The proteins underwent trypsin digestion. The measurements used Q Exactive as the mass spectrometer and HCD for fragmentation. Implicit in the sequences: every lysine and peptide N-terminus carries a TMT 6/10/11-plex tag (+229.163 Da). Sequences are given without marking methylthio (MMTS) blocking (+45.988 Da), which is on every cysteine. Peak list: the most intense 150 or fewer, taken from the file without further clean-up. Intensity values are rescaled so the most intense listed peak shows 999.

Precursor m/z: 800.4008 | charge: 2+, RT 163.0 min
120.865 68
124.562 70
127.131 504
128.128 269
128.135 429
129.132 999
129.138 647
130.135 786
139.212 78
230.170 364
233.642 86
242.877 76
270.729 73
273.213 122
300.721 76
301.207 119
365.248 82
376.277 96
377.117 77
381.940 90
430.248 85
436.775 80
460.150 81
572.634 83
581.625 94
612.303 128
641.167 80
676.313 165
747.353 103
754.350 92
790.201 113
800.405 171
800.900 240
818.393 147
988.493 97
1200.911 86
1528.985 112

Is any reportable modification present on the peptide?
No reportable modification.

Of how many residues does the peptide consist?
Residues: 11.

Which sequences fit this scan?
1. AEMDAAVASCK 0.99

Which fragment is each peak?
376.277	y1
612.303	y3
301.207	b1
430.248	b2
676.313	b4
747.353	b5
818.393	b6
988.493	b8
273.213	a1
230.170	cleaved tag
127.131	tag reporter
128.128	tag reporter
128.135	tag reporter
129.132	tag reporter
129.138	tag reporter
130.135	tag reporter

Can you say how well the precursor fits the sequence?
With a calculated m/z of 800.4009, the error comes to -0.1 ppm.

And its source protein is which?
Methylmalonate-semialdehyde/malonate-semialdehyde dehydrogenase [acylating], mitochondrial (ALDH6A1, A0A5F9CR73), residues 109 to 119.